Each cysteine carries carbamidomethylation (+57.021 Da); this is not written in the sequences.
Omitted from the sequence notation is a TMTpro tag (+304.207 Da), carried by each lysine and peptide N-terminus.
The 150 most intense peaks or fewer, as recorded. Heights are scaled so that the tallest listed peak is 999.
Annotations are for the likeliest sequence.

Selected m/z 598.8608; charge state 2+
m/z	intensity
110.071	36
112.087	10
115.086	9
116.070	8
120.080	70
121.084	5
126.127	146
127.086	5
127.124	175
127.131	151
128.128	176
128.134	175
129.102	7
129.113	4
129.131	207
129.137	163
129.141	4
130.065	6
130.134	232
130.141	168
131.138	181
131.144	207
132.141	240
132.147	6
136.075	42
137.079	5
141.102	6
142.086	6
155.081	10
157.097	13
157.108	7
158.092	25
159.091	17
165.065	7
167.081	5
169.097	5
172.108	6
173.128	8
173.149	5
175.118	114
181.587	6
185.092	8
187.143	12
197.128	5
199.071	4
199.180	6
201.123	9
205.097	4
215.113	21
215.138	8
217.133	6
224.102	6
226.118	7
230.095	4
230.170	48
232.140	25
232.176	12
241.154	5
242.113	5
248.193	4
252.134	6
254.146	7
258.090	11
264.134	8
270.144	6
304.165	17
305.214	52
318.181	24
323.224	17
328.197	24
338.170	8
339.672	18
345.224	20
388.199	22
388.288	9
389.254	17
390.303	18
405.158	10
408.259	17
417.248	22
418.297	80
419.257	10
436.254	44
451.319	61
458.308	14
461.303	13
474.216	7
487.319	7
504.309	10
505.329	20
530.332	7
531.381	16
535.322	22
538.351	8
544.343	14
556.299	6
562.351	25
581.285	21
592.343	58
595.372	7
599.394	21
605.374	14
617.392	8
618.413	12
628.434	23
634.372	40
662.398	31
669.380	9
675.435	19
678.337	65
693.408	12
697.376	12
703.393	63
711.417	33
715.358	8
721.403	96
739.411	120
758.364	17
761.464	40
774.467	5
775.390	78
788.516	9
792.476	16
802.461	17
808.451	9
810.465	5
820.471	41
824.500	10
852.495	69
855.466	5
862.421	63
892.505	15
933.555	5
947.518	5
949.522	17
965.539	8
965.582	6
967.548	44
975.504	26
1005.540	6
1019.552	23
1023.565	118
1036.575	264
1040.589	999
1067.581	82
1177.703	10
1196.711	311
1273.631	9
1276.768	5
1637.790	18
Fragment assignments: 175.118 [y1] | 232.140 [y2] | 345.224 [y3] | 458.308 [y4] | 605.374 [y5] | 662.398 [y6] | 761.464 [y7] | 436.254 [b1] | 535.322 [b2] | 592.343 [b3] | 739.411 [b4] | 852.495 [b5] | 965.582 [b6] | 157.108 [y1-H2O] | 158.092 [y1-NH3] | 215.113 [y2-NH3] | 328.197 [y3-NH3] | 721.403 [b4-H2O] | 408.259 [a1] | 711.417 [a4] | 824.500 [a5] | 1196.711 [precursor] | 304.165 [internal VGF] | 318.181 [internal GFI] | 417.248 [internal VGFI] | 112.087 [Imm-R-NH3] | 120.080 [Imm-F] | 129.113 [Imm-R] | 305.214 [cleaved tag] | 126.127 [reporter ion] | 127.124 [reporter ion] | 127.131 [reporter ion] | 128.128 [reporter ion] | 128.134 [reporter ion] | 129.131 [reporter ion] | 129.137 [reporter ion] | 129.141 [reporter ion] | 130.134 [reporter ion] | 130.141 [reporter ion] | 131.138 [reporter ion] | 131.144 [reporter ion] | 132.141 [reporter ion] | 132.147 [reporter ion] | 121.084 [Imm-F 13C]
Ranked matches: {"MVGFIIGR": "99%"}
Mods: only the fixed ones | Theoretical neutral mass: 1195.7072 Da | Precursor mass error: -0.1 ppm | Bond coverage: 7 of 7 | Precursor neutral mass: 1195.707 Da

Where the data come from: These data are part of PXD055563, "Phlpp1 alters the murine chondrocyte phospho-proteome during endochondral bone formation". Species sampled: Mus musculus. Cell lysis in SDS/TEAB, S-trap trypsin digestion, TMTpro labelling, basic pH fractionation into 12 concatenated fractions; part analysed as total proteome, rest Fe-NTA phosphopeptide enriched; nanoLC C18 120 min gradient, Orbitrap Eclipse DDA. Conditions of this sample: material: chondrocytes; extract: total protein (unenriched); fraction: 11. Proteolysis was carried out with trypsin.